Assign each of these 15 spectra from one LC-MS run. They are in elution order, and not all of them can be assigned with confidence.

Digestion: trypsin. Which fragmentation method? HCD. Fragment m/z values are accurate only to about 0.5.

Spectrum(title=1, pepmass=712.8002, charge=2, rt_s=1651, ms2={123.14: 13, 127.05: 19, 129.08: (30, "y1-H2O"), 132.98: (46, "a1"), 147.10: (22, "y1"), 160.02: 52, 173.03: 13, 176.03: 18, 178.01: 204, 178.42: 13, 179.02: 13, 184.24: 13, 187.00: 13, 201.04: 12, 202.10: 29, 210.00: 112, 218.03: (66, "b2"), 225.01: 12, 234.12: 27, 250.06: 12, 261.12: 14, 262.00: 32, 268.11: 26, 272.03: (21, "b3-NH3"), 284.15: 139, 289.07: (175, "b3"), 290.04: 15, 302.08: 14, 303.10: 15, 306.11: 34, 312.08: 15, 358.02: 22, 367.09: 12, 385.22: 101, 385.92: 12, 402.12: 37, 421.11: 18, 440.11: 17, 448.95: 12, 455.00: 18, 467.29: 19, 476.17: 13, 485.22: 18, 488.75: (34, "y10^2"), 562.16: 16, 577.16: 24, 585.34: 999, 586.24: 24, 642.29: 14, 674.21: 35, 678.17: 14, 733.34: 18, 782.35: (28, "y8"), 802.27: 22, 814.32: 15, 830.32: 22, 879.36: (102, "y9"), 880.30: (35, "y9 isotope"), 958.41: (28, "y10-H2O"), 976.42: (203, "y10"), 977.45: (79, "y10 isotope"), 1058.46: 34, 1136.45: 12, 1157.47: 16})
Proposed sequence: C[Carbamidomethyl]GAC[Carbamidomethyl]PPGYSGDGVK (prob. 99%)
Share of listed intensity explained: 26%
Observed mass: 1423.586 Da

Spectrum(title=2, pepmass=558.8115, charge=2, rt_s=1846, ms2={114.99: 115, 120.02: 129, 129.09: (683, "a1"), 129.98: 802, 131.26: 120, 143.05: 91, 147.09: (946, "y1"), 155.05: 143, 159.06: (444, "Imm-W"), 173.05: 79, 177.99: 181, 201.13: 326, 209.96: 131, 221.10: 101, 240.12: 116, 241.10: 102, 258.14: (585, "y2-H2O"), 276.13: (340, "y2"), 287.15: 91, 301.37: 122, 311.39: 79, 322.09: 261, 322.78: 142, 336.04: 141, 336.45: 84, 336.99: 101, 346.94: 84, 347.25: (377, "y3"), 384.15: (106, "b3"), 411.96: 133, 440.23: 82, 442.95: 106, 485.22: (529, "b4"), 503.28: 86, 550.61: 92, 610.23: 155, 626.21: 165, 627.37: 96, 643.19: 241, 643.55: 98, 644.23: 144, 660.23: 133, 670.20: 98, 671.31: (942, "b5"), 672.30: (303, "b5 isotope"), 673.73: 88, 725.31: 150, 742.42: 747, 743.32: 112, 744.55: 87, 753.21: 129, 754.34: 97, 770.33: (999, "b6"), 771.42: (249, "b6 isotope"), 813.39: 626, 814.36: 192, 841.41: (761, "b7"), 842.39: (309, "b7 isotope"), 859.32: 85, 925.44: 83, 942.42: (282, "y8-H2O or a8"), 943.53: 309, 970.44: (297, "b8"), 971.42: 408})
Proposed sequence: RINTWVAEK (prob. 99%)
Share of listed intensity explained: 50%
Observed mass: 1115.608 Da

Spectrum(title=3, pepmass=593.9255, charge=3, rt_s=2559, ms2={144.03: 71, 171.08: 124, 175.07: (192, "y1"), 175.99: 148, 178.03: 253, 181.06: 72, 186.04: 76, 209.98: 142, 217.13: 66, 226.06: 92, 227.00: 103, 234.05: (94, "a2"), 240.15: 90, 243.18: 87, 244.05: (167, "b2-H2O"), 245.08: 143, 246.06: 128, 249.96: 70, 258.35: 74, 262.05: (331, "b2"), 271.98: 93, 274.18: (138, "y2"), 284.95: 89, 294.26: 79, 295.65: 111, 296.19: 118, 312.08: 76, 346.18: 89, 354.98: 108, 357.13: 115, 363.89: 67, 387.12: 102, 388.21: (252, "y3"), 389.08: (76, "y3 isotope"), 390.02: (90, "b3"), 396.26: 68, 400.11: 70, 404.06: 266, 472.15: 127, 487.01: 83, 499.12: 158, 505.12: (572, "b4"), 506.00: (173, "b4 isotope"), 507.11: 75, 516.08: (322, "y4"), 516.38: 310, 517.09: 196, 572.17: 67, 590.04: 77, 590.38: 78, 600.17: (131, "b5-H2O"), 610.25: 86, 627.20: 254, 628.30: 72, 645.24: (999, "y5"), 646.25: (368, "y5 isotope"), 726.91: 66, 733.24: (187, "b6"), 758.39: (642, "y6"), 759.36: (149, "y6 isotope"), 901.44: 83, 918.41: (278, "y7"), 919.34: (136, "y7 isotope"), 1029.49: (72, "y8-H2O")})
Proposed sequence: TC[Carbamidomethyl]QDIDEC[Carbamidomethyl]LEQNVR (prob. 99%)
Share of listed intensity explained: 52%
Observed mass: 1778.755 Da

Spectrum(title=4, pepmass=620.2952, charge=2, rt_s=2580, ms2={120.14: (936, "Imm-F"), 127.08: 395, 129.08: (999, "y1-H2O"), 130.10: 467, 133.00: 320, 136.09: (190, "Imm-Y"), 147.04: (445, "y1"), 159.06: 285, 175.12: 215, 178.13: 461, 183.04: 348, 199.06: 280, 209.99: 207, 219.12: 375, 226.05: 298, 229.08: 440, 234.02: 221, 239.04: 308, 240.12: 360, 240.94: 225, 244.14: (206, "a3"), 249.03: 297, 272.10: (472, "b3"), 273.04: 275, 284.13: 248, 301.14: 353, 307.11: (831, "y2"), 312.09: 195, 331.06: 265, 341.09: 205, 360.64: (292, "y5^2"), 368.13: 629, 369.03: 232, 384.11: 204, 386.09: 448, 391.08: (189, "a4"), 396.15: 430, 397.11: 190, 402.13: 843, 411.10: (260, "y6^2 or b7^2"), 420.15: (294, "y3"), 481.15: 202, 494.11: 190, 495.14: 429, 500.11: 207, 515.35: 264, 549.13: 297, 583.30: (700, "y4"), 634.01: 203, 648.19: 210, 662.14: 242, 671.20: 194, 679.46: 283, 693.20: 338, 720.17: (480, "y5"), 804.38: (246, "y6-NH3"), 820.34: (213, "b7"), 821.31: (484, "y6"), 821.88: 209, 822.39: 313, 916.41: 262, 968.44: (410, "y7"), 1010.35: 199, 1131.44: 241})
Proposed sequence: GDVFTHYIC[Carbamidomethyl]K (prob. 99%)
Share of listed intensity explained: 35%
Observed mass: 1238.576 Da

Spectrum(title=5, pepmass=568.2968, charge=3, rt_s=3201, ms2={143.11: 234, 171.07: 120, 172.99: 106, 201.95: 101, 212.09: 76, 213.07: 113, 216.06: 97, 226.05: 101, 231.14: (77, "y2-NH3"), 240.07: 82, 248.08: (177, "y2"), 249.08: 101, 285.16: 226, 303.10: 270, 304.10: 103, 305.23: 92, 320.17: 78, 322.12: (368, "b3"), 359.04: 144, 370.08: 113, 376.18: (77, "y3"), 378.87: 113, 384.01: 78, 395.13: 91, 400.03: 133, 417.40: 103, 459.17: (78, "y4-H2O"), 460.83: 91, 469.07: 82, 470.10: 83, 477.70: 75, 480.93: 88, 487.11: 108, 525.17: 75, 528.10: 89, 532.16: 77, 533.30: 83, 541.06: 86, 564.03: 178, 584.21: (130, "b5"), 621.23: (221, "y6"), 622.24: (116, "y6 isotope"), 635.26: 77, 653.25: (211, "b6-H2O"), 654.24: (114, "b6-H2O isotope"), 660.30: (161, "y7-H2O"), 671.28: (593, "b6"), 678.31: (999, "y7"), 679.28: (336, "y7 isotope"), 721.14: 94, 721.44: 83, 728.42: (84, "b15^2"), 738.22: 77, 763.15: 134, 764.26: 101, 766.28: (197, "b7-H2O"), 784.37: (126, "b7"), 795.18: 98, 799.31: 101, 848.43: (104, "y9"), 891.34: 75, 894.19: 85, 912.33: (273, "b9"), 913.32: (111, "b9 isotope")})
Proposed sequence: ALHFDSIAGLGGSTQTK (prob. 99%)
Share of listed intensity explained: 49%
Observed mass: 1701.869 Da

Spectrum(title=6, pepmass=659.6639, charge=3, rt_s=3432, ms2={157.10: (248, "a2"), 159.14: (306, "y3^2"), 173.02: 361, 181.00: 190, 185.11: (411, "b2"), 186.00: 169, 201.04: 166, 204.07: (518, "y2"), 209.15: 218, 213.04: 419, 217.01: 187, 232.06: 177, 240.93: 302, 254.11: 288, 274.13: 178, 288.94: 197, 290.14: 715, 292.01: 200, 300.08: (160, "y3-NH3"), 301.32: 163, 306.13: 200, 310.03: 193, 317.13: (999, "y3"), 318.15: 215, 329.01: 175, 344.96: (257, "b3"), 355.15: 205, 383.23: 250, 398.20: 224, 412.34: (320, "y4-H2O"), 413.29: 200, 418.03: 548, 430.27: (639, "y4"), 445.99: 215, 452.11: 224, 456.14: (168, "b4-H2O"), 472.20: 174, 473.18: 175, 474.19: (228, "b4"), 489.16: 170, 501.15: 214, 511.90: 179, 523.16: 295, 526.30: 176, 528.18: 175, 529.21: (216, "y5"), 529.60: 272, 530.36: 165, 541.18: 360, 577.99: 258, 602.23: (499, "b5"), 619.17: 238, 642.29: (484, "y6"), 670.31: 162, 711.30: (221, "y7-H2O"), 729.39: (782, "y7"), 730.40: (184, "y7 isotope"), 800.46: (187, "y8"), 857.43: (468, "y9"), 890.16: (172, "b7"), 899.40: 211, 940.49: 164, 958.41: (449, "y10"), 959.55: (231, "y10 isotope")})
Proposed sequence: IAC[Carbamidomethyl]EQC[Carbamidomethyl]QETGASLVLLGK (prob. 99%)
Share of listed intensity explained: 45%
Observed mass: 1975.970 Da

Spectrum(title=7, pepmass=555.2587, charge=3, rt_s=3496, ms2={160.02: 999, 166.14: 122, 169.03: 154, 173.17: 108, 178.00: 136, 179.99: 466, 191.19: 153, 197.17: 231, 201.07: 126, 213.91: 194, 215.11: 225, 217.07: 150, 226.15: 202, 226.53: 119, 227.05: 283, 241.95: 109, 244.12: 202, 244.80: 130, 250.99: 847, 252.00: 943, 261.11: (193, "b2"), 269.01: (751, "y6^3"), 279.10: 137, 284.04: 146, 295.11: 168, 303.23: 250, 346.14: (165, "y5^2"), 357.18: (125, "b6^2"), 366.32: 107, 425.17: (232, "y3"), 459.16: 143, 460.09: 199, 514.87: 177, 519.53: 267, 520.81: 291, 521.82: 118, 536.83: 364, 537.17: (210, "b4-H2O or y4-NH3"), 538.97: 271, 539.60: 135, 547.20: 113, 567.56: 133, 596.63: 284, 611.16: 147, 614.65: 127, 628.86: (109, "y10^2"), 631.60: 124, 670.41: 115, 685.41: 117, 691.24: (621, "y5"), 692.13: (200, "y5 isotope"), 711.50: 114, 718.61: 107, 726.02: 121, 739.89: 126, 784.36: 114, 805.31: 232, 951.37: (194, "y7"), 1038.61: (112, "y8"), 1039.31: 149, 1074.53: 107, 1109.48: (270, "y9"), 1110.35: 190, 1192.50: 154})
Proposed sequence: IM[Oxidation]FM[Oxidation]ASFLHEYSR (prob. 99%)
Share of listed intensity explained: 22%
Observed mass: 1662.754 Da

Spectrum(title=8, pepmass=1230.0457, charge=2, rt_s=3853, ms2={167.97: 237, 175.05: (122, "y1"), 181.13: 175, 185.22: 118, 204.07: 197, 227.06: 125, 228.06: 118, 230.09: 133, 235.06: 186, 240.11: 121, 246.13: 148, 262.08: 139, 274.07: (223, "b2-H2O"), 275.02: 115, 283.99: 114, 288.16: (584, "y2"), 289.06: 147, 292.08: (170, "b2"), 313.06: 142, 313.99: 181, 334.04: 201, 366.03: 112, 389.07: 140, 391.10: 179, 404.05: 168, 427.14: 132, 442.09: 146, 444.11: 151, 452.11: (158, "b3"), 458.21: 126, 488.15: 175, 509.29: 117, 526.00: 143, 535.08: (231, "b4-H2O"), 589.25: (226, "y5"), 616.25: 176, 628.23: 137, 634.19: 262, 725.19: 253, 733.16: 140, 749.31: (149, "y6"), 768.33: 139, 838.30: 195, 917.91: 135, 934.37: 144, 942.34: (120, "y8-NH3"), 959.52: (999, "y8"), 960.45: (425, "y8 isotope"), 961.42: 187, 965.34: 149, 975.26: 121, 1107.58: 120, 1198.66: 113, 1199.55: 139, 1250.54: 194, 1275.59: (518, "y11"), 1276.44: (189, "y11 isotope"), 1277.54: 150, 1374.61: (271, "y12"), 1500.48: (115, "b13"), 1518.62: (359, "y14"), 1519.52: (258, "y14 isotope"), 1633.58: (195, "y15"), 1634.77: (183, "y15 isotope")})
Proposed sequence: YQC[Carbamidomethyl]TC[Carbamidomethyl]LDGSVGC[Carbamidomethyl]VPLC[Carbamidomethyl]SVDIR (prob. 99%)
Share of listed intensity explained: 44%
Observed mass: 2458.077 Da

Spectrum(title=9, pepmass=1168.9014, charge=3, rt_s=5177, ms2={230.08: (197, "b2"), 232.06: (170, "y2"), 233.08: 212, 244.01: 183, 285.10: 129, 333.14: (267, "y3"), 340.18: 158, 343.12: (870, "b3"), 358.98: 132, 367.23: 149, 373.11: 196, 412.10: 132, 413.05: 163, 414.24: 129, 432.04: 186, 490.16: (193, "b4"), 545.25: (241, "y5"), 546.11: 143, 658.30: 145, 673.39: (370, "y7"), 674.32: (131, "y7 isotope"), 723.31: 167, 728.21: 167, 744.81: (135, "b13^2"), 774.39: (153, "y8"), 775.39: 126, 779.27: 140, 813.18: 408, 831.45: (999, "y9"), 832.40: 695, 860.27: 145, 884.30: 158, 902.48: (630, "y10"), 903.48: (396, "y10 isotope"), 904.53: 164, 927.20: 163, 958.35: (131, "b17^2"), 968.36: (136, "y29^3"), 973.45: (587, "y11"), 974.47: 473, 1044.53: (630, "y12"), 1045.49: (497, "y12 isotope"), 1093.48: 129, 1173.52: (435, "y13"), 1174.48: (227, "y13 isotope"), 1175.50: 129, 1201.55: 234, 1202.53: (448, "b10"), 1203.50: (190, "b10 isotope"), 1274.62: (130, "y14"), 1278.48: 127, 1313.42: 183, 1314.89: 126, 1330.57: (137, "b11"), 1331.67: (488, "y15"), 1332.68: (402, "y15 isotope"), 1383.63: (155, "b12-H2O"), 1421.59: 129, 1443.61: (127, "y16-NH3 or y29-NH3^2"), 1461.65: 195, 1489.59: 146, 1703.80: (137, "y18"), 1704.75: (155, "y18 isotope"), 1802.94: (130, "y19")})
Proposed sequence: NDLFLSEVFHQASVDVNEEGTEAAAGTGAIVTGR (prob. 99%)
Share of listed intensity explained: 61%
Observed mass: 3503.682 Da

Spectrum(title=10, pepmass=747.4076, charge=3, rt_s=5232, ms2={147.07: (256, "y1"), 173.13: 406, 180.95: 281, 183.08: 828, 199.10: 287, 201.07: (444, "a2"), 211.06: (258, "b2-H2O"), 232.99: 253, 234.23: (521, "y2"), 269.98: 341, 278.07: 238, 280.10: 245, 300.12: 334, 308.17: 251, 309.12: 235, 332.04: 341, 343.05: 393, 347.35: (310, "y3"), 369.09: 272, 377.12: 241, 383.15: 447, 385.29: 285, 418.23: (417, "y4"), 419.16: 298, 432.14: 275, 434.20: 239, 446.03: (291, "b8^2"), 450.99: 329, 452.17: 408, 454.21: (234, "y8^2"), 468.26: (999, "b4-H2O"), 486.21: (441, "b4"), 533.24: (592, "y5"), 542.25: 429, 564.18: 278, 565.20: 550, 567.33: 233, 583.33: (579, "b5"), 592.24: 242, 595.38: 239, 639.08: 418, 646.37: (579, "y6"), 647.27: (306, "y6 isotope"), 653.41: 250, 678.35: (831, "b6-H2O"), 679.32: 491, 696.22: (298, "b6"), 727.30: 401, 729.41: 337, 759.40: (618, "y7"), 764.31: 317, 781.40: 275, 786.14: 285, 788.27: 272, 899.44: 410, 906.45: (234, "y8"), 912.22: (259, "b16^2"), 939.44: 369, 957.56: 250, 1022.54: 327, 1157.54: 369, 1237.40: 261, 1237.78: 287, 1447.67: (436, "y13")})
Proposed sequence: EVKEPLPPLSEDFLLDALSK (prob. 99%)
Share of listed intensity explained: 38%
Observed mass: 2239.201 Da

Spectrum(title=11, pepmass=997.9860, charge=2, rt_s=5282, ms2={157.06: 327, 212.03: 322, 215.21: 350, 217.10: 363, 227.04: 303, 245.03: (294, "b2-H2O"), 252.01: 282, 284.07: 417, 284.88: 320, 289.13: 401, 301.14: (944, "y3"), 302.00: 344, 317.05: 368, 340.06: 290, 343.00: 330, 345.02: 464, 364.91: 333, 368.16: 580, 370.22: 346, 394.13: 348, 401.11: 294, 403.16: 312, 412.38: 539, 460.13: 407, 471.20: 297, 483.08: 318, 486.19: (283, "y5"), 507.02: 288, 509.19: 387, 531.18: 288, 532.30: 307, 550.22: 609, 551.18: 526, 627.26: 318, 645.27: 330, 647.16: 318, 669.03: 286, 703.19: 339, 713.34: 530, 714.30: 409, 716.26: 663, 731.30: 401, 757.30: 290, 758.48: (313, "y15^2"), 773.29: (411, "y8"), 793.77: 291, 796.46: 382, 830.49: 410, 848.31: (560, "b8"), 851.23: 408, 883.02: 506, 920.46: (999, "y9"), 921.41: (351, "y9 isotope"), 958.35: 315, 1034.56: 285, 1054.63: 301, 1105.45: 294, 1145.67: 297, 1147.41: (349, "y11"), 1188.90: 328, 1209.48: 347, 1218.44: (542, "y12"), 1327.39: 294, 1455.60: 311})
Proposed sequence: DFGC[Carbamidomethyl]ALLANLFASEGQPGK (prob. 90%)
Share of listed intensity explained: 20%
Observed mass: 1993.957 Da

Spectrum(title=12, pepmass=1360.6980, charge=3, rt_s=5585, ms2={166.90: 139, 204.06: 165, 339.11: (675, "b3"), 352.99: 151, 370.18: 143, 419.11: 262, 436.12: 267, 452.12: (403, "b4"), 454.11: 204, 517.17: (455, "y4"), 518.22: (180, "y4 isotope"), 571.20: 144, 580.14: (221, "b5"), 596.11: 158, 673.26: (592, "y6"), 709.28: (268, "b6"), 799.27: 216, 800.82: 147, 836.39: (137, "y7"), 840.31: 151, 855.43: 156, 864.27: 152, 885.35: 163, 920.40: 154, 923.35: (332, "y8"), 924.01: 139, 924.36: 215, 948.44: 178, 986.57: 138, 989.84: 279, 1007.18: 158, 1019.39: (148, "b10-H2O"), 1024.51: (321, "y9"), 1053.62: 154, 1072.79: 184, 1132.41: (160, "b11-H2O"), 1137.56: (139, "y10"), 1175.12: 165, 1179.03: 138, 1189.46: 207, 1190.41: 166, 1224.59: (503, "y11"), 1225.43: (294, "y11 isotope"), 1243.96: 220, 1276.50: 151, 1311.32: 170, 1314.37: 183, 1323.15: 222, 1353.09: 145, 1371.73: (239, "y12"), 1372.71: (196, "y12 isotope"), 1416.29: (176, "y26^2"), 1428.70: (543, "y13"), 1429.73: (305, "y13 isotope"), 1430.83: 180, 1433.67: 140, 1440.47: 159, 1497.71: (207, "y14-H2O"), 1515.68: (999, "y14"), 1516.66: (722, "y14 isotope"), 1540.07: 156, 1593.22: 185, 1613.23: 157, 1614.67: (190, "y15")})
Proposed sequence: [Gln->pyro-Glu]-QVQLQESGPSLVKPSQTLSLTC[Carbamidomethyl]TVSGFSLTSYGVGWVR (prob. 90%)
Share of listed intensity explained: 55%
Observed mass: 4079.072 Da

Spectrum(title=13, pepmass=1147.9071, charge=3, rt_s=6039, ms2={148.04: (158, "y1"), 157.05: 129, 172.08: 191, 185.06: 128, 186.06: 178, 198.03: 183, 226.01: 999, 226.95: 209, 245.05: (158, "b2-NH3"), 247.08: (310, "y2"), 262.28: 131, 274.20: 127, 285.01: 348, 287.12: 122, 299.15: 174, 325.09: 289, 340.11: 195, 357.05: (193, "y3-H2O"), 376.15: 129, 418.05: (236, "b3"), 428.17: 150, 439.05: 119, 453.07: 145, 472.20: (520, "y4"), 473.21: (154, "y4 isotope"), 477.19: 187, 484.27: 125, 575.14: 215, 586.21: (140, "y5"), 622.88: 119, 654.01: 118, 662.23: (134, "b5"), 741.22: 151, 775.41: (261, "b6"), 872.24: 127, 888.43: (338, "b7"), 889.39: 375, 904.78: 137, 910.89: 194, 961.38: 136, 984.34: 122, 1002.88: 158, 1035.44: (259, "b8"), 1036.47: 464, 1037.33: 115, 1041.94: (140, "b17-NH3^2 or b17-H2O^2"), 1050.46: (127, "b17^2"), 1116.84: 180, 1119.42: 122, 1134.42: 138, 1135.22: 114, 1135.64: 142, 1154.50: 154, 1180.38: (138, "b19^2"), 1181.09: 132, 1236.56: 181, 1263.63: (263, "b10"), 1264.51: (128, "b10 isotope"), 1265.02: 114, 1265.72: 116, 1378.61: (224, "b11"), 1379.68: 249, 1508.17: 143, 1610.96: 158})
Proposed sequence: FNRPFLLFVEDEM[Oxidation]TQTDLFVGQVLNPQVE (prob. 99%)
Share of listed intensity explained: 31%
Observed mass: 3440.699 Da

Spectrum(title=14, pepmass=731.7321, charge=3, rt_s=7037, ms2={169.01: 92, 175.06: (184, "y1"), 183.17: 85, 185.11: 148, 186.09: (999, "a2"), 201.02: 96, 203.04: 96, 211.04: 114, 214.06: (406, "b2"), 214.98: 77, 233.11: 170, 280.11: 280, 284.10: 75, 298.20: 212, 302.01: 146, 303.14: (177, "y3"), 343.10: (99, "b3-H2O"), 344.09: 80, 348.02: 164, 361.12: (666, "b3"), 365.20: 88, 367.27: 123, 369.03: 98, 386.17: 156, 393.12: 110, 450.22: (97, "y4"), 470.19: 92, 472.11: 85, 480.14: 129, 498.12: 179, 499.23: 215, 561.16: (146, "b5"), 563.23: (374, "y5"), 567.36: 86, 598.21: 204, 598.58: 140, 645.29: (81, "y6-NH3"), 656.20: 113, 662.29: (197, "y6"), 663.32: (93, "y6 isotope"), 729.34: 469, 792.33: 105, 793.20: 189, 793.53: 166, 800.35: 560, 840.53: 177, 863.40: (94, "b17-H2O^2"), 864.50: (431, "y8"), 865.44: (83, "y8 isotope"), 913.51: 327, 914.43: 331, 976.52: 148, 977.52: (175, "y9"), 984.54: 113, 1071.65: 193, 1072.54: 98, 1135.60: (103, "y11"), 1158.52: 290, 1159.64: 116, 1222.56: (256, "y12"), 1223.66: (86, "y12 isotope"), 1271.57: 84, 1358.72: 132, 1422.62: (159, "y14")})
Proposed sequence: NVFISPLSISSALAMVLM[Oxidation]GAR (prob. 50%) / NVFISPLSLSSALAMVLM[Oxidation]GAR (prob. 50%)
I/L variants: identical fragment masses.
Observed mass: 2192.174 Da

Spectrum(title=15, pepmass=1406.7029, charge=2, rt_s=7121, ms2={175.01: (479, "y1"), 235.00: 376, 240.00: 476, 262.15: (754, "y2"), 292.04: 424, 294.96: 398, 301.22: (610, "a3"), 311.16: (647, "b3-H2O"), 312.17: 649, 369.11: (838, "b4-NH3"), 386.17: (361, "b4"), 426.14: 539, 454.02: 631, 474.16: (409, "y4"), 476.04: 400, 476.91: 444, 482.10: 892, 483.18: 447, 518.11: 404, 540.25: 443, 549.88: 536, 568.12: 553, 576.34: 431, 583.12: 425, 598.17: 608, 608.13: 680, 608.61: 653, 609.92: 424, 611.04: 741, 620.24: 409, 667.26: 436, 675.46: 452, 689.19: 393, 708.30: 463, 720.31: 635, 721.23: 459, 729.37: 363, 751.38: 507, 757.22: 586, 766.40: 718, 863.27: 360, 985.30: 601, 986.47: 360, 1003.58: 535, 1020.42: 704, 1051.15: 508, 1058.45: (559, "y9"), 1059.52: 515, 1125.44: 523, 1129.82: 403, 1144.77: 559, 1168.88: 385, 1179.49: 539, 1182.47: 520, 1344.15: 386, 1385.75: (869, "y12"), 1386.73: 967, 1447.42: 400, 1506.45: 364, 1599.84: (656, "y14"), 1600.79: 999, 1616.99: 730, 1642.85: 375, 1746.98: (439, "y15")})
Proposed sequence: QEAGLGSLFYFTLDVLETGC[Carbamidomethyl]HVLSR (prob. 90%)
Share of listed intensity explained: 19%
Observed mass: 2811.391 Da